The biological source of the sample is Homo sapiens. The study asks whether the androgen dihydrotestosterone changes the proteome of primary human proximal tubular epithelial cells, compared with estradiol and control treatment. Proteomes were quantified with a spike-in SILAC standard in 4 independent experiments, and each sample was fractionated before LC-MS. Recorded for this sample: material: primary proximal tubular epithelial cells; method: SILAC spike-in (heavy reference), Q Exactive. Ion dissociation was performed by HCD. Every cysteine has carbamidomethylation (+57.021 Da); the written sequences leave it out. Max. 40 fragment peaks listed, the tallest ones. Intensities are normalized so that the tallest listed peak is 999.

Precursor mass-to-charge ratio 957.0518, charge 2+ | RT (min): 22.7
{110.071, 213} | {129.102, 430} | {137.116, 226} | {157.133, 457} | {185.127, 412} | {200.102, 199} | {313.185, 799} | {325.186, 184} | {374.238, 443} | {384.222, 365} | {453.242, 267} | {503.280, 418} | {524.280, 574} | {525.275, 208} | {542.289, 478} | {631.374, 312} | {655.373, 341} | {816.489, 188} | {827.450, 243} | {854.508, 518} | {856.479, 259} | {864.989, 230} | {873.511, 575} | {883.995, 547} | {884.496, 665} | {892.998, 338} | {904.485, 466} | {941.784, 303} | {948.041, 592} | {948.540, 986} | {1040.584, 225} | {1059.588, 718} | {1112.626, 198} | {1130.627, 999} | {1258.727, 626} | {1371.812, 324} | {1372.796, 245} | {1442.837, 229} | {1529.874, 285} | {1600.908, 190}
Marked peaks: 1130.627 (y10), 948.540 (precursor-NH3^2), 313.185 (b3), 1059.588 (y9), 884.496 (b17^2 iso1), 1258.727 (y11), 948.041 (precursor-H2O^2), 873.511 (y8), 524.280 (b6-H2O), 883.995 (b17^2), 854.508 (b9), 542.289 (b6), 157.133 (a2), 374.238 (y3), 129.102 (y1-H2O), 503.280 (y4), 185.127 (b2), 384.222 (b4), 655.373 (b7), 1371.812 (y12), 631.374 (y5), 1529.874 (y14), 453.242 (b5-H2O), 856.479 (y8-NH3), 827.450 (b16^2), 864.989 (y16^2), 1442.837 (y13), 1040.584 (b10), 200.102 (int QA), 1600.908 (y15), 816.489 (y7)
Leading candidate: ALQASALKAWGGKKENLK
Confidence: very high, 99%
PTMs: none
Molecular formula: C86H145N25O24
Error: -0.2 ppm
Explained intensity: 85%
Bond coverage: 15 of 17
Organism: Homo sapiens
Order taken from the database: A1-L2, G12-K13